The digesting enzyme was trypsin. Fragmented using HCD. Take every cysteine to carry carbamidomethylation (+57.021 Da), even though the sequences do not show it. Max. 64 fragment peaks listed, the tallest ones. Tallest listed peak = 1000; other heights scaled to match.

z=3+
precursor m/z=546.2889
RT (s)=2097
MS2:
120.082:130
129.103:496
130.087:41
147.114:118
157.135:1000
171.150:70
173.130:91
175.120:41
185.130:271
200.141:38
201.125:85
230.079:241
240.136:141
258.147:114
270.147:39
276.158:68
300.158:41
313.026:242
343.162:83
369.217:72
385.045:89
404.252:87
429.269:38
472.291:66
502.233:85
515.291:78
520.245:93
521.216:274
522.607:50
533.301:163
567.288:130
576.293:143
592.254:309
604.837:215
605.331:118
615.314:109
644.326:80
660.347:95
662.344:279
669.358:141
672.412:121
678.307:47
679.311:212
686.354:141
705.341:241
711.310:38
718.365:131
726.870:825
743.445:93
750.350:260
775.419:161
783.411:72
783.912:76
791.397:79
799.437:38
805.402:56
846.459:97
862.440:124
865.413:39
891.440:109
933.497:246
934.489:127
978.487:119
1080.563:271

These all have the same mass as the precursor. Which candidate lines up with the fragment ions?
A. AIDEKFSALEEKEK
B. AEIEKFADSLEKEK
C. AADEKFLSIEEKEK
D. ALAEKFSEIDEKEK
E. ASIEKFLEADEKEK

(A)

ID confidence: very high, 99%
Fragment assignments: y1 = 147.11; y2 = 276.16; y3 = 404.25; y4 = 533.30; y5 = 662.34; y6 = 775.42; y7 = 846.46; y8 = 933.50; y9 = 1080.56; y10²⁺ = 604.84; y11²⁺ = 669.36; y12²⁺ = 726.87; y13²⁺ = 783.41; y13³⁺ = 522.61; b2 = 185.13; b3 = 300.16; b7 = 791.40; b8 = 862.44; y1-H2O = 129.10; y1-NH3 = 130.09; y2-H2O = 258.15; y4-H2O = 515.29; y5-H2O = 644.33; y11-H2O²⁺ = 660.35; y12-NH3²⁺ = 718.37; b5-H2O²⁺ = 270.15; b6-H2O = 686.35; a2 = 157.14; int DEKF = 520.25; imm. F = 120.08; y13²⁺ M+1 = 783.91